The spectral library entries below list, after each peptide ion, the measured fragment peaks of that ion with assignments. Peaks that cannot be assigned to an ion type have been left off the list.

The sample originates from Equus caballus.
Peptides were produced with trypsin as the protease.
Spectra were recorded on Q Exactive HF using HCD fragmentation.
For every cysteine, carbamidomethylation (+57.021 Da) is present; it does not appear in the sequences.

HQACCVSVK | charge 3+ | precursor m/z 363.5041
129.102	0.35 (y1-H2O)
130.086	0.46 (y1-NH3)
133.043	0.95 (C(cam) immonium)
147.113	0.91 (y1)
159.113	0.36 (int(VS-CO))
187.108	0.14 (int(VS))
246.181	0.24 (y2)
249.099	0.28 (b4++)
266.125	0.75 (b2)
319.151	0.35 (b3-H2O)
329.129	0.10 (int(CVS-H2O))
333.214	1.00 (y3)
337.162	0.46 (b3)
347.139	0.10 (int(CVS))
432.282	0.49 (y4)
469.197	0.10 (a4)
497.192	0.34 (b4)
592.311	0.27 (y5)
657.220	0.17 (b5)
Conf.: firm

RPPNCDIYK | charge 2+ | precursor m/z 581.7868
129.102	0.24 (y1-H2O)
130.086	0.18 (y1-NH3)
136.076	0.41 (Y immonium)
147.113	0.39 (y1)
254.161	0.04 (b2)
292.167	0.05 (y2-H2O)
310.176	0.37 (y2)
362.148	0.03 (b6-NH3++)
370.661	0.16 (b6++)
423.260	0.13 (y3)
427.204	0.03 (b7++)
465.256	0.04 (b4)
487.162	0.02 (int(PNCD))
503.737	0.03 (y8++)
572.781	0.06 (precursor-H2O++)
573.275	0.10 (precursor-NH3++)
584.214	0.03 (int(PPNCD))
722.303	0.02 (b6-H2O)
723.289	0.06 (b6-NH3)
740.313	1.00 (b6)
825.402	0.04 (a7)
836.376	0.02 (b7-NH3)
853.398	0.58 (b7)
909.421	0.03 (y7)
988.465	0.21 (a8)
1006.460	0.11 (y8)
1016.460	0.37 (b8)
Conf.: firm

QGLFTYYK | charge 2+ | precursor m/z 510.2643
120.081	1.00 (F immonium)
129.102	0.45 (y1-H2O)
130.086	0.43 (y1-NH3)
136.076	0.47 (Y immonium)
147.113	0.91 (y1)
168.077	0.12 (b2-H2O)
221.129	0.14 (int(FT-CO))
249.123	0.30 (int(FT))
310.176	0.54 (y2)
473.241	0.27 (y3)
501.258	0.44 (precursor-H2O++)
574.286	0.50 (y4)
692.342	0.15 (b6-H2O)
721.356	0.44 (y5)
891.460	0.12 (y7)
Conf.: firm